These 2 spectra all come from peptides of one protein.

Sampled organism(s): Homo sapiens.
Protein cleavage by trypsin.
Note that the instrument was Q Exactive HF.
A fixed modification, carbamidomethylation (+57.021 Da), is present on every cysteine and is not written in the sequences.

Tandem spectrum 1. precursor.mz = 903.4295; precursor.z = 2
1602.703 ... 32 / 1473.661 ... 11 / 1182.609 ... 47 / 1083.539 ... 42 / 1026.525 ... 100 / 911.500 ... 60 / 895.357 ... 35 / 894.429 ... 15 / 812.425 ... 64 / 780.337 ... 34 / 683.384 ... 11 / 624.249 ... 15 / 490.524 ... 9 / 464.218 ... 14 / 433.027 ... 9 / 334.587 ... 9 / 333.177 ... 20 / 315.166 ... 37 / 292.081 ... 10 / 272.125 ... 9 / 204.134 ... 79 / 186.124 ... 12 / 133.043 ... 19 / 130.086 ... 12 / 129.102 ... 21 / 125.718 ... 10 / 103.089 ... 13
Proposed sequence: AQDRIVEVN[Deamidated]GVCMEGK - 0.99
Fragment annotation:
1602.703 ... 32 <b14> / 1473.661 ... 11 <b13> / 1182.609 ... 47 <b11> / 1083.539 ... 42 <b10> / 1026.525 ... 100 <b9> / 911.500 ... 60 <b8> / 895.357 ... 35 <y8> / 894.429 ... 15 <parent-H2O²⁺> / 812.425 ... 64 <b7> / 780.337 ... 34 <y7> / 683.384 ... 11 <b6> / 624.249 ... 15 <y5> / 490.524 ... 9 <?> / 464.218 ... 14 <y4> / 433.027 ... 9 <?> / 334.587 ... 9 <?> / 333.177 ... 20 <y3> / 315.166 ... 37 <y3-H2O> / 292.081 ... 10 <?> / 272.125 ... 9 <int VN[Deamidated]G> / 204.134 ... 79 <y2> / 186.124 ... 12 <y2-H2O> / 133.043 ... 19 <C(cam) immonium> / 130.086 ... 12 <y1-NH3> / 129.102 ... 21 <y1-H2O> / 125.718 ... 10 <?> / 103.089 ... 13 <?>

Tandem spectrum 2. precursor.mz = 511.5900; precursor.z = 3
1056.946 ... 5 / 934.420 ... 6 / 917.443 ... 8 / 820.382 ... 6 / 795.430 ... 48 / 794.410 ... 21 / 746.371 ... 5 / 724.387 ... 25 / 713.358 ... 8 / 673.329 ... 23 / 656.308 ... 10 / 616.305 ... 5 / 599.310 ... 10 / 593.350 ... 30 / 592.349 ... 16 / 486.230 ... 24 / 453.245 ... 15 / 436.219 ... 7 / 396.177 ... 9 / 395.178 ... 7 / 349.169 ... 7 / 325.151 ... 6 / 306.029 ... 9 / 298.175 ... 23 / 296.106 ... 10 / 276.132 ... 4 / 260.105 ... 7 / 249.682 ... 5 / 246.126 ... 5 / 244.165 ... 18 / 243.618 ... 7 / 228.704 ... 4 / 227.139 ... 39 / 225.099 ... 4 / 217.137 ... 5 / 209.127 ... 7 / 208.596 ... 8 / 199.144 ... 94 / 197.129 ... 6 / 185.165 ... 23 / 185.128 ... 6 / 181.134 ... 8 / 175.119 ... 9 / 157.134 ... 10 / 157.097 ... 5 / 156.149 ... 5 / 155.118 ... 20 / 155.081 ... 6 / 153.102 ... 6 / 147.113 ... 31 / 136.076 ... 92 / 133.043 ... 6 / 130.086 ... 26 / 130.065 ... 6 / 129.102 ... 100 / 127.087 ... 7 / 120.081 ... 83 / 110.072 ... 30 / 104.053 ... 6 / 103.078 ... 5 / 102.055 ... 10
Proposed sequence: [Delta:H(2)C(2)]-KGPSGYGFNLHSDK - 0.85
Fragment annotation:
1056.946 ... 5 <?> / 934.420 ... 6 <?> / 917.443 ... 8 <y8> / 820.382 ... 6 <?> / 795.430 ... 48 <?> / 794.410 ... 21 <?> / 746.371 ... 5 <?> / 724.387 ... 25 <?> / 713.358 ... 8 <y6> / 673.329 ... 23 <b7> / 656.308 ... 10 <b7-NH3> / 616.305 ... 5 <b6> / 599.310 ... 10 <y5> / 593.350 ... 30 <?> / 592.349 ... 16 <?> / 486.230 ... 24 <y4> / 453.245 ... 15 <b5> / 436.219 ... 7 <b5-NH3> / 396.177 ... 9 <?> / 395.178 ... 7 <?> / 349.169 ... 7 <y3> / 325.151 ... 6 <?> / 306.029 ... 9 <?> / 298.175 ... 23 <?> / 296.106 ... 10 <?> / 276.132 ... 4 <?> / 260.105 ... 7 <?> / 249.682 ... 5 <?> / 246.126 ... 5 <?> / 244.165 ... 18 <?> / 243.618 ... 7 <y4²⁺> / 228.704 ... 4 <?> / 227.139 ... 39 <?> / 225.099 ... 4 <?> / 217.137 ... 5 <?> / 209.127 ... 7 <?> / 208.596 ... 8 <?> / 199.144 ... 94 <?> / 197.129 ... 6 <?> / 185.165 ... 23 <?> / 185.128 ... 6 <?> / 181.134 ... 8 <?> / 175.119 ... 9 <?> / 157.134 ... 10 <?> / 157.097 ... 5 <?> / 156.149 ... 5 <?> / 155.118 ... 20 <b1> / 155.081 ... 6 <?> / 153.102 ... 6 <?> / 147.113 ... 31 <y1> / 136.076 ... 92 <Y immonium> / 133.043 ... 6 <?> / 130.086 ... 26 <y1-NH3> / 130.065 ... 6 <?> / 129.102 ... 100 <y1-H2O> / 127.087 ... 7 <?> / 120.081 ... 83 <F immonium> / 110.072 ... 30 <H immonium> / 104.053 ... 6 <?> / 103.078 ... 5 <?> / 102.055 ... 10 <?>

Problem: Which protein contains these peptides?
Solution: Na(+)/H(+) exchange regulatory cofactor NHE-RF1 (NHERF1, O14745).

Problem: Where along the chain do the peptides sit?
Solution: KGPSGYGFNLHSDK (159-172), AQDRIVEVNGVCMEGK (195-210).

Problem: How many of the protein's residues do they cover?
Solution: Sequence coverage: 30/358 residues, 8%.